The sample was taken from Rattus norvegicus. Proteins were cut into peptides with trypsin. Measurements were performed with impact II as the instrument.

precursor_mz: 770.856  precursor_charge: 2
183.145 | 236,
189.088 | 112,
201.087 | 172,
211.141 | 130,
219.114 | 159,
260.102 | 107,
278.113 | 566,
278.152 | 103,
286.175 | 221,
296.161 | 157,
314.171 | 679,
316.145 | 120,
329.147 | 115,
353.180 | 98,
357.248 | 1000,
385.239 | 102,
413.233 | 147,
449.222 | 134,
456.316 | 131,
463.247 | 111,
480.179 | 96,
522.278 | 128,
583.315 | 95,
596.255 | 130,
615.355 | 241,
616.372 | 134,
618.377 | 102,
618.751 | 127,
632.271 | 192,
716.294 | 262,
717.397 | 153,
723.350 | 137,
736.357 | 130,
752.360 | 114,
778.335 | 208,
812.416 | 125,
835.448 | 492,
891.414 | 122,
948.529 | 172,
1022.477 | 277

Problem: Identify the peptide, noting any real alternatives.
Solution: YNLQMLEAEGNMK, probability 0.99

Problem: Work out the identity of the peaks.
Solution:
| m/z | ion |
|---|---|
| 314.171 | int(LEA) |
| 278.113 | b2 |
| 1022.477 | y9 |
| 778.335 | y7 |
| 632.271 | y6-NH3 |
| 296.161 | int(LEA-H2O) |
| 449.222 | y4 |
| 891.414 | y8 |
| 316.145 | y6-H2O++ |
| 260.102 | b2-H2O |
| 278.152 | y2 |

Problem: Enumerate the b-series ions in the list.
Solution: b2.

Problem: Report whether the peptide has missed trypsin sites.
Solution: No site was missed.

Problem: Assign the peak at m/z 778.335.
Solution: At m/z 778.335 the ion is y7, which denotes the last 7 residues (EAEGNMK), charge 1+.